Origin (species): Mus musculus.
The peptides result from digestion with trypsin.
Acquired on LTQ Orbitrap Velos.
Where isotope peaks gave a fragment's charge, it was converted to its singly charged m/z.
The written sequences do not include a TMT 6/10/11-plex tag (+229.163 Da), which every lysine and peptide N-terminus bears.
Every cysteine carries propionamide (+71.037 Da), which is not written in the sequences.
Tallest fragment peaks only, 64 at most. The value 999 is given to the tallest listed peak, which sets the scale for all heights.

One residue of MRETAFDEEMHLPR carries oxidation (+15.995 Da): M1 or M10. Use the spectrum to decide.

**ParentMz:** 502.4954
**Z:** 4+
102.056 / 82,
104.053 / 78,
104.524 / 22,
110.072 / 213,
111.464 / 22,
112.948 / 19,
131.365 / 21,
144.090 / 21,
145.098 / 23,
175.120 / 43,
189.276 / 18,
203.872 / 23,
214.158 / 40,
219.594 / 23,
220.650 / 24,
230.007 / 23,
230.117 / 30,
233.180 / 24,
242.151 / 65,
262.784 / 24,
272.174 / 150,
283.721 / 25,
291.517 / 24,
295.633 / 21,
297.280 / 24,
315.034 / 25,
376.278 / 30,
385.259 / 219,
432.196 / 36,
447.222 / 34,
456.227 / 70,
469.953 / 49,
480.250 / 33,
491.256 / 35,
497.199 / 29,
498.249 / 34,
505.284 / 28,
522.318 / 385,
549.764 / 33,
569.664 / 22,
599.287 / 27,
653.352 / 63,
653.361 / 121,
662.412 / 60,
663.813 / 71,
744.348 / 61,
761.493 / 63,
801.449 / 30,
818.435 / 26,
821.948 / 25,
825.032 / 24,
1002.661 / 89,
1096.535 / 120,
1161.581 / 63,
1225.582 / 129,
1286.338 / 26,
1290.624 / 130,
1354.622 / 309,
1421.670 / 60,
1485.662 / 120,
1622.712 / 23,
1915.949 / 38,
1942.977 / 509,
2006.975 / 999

It is on M1, making the peptide M[+15.9949]RETAFDEEMHLPR. Ion evidence (b7+ at 1096.535, b8+ at 1225.582 and b9+ at 1354.622) fits M1, not M10.

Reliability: 99%
Fragment assignments: y1+ (175.120); y2+ (272.174); y3+ (385.259); y4+ (522.318); y5+ (653.352); y7++ (456.227); b6++ (491.256); b7+ (1096.535); b8+ (1225.582); b9+ (1354.622); b10+ (1485.662); b11+ (1622.712); y7-H2O++ (447.222); b8-CH4SO+ (1161.581); b9-CH4SO+ (1290.624); b10-CH4SO+ (1421.670); p+ (2006.975); E immonium (102.056); M immonium (104.053); H immonium (110.072)